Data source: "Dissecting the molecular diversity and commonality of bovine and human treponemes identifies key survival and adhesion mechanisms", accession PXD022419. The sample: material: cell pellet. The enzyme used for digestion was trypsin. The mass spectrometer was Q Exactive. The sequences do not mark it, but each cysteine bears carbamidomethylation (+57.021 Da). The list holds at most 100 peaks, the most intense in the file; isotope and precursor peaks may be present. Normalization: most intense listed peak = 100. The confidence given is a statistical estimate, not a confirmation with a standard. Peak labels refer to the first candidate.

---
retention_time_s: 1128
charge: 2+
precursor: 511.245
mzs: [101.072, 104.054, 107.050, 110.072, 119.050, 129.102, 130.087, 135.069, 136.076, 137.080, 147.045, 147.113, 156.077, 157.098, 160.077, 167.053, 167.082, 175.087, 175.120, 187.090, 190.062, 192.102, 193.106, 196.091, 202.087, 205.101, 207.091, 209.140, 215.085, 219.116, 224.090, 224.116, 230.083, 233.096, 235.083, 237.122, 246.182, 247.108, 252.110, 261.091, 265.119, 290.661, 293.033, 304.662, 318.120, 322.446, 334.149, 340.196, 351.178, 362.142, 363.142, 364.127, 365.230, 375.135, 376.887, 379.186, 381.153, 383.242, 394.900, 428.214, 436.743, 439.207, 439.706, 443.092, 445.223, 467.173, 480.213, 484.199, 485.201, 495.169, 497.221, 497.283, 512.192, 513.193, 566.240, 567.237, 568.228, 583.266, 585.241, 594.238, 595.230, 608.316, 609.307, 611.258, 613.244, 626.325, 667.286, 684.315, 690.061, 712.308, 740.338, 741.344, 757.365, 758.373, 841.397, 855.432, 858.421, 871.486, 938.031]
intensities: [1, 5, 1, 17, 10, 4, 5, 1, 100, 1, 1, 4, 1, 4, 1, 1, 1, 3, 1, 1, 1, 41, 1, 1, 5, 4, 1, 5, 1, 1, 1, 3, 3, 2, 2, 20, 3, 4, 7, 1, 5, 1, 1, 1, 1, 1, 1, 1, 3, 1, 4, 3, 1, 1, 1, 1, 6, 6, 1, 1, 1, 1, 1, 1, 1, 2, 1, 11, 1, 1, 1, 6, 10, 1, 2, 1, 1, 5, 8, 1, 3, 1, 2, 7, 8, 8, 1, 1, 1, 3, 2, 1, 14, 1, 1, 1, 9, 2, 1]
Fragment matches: 104.054 imm(M) | 110.072 imm(H) | 129.102 y1-H2O | 130.087 y1-NH3 | 136.076 imm(Y) | 137.080 imm(Y) M+1 | 147.113 y1 | 205.101 TM-CO internal | 215.085 TM-H2O internal | 224.116 NH-CO internal | 233.096 TM internal | 237.122 a2 | 246.182 y2 | 247.108 b2-H2O | 252.110 NH internal | 261.091 ME internal | 265.119 b2 | 304.662 y5-H2O 2+ | 351.178 NHV internal | 363.142 ENH-H2O internal | 365.230 y3-H2O | 375.135 MEN internal | 379.186 y6 2+ | 381.153 ENH internal | 383.242 y3 | 497.283 y4 | 512.192 MENH internal | 513.193 MENH internal M+1 | 608.316 y5-H2O | 609.307 y5-NH3 | 626.325 y5 | 740.338 y6-NH3 | 741.344 y6-NH3 M+1 | 757.365 y6 | 758.373 y6 M+1 | 841.397 y7-NH3 | 858.421 y7
Ranking:
1. YTMENHVK | firm
Mods: none; Elemental formula: C44H68N12O14S; Measured neutral mass: 1020.475 Da; Stretches of unproven order: none